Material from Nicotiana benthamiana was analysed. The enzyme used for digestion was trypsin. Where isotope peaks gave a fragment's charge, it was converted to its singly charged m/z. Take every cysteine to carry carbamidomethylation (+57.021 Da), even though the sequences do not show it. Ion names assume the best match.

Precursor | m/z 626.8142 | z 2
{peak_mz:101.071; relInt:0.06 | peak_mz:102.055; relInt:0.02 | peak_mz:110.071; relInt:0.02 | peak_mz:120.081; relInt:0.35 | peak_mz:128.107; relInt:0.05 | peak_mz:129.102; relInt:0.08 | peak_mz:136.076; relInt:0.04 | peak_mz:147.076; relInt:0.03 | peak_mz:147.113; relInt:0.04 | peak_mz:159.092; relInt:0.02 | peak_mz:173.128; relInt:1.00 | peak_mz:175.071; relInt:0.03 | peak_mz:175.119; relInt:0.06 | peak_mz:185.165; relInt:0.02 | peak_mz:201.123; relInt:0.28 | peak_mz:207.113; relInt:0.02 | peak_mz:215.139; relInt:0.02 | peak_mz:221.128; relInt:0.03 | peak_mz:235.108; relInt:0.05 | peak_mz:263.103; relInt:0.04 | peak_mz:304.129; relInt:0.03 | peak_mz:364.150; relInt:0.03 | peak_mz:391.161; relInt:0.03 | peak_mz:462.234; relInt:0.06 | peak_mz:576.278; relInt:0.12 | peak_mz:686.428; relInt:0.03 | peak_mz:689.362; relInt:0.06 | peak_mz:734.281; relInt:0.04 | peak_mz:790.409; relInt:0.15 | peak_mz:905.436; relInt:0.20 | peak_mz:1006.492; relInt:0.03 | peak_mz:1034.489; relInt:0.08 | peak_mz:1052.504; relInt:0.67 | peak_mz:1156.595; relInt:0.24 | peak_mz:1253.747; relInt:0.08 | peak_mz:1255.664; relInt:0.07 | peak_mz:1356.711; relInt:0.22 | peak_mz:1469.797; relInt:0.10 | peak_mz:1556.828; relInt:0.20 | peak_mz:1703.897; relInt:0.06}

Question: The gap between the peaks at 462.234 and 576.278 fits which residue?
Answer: Peak-to-peak difference 114.044; matches asparagine (N), residue mass 114.043.

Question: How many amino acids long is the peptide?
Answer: 10 residues long.

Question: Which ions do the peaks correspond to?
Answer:
  147.113 y1 +K
  462.234 y3 +WE
  576.278 y4 +N
  689.362 y5 +I
  790.409 y6 +T
  905.436 y7 +D
  1052.504 y8 +F
  201.123 b2 +TV
  129.102 y1-H2O
  1034.489 y8-H2O
  173.128 a2
  215.139 internal-TI
  235.108 internal-FD-CO
  263.103 internal-FD
  364.150 internal-FDT
  102.055 imm. E
  120.081 imm. F
  159.092 imm. W

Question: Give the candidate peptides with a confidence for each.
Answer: TVFDTINWEK (99%)

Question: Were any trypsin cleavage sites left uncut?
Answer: None were missed.

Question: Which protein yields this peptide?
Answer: Septin and tuftelin-interacting protein 1 homolog 1 (LOC104247344, A0A1U7YBX9, Nicotiana sylvestris), residues 612 to 621 (other genes whose proteins hold it: 2).

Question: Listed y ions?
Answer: y1, y3, y4, y5, y6, y7 and y8.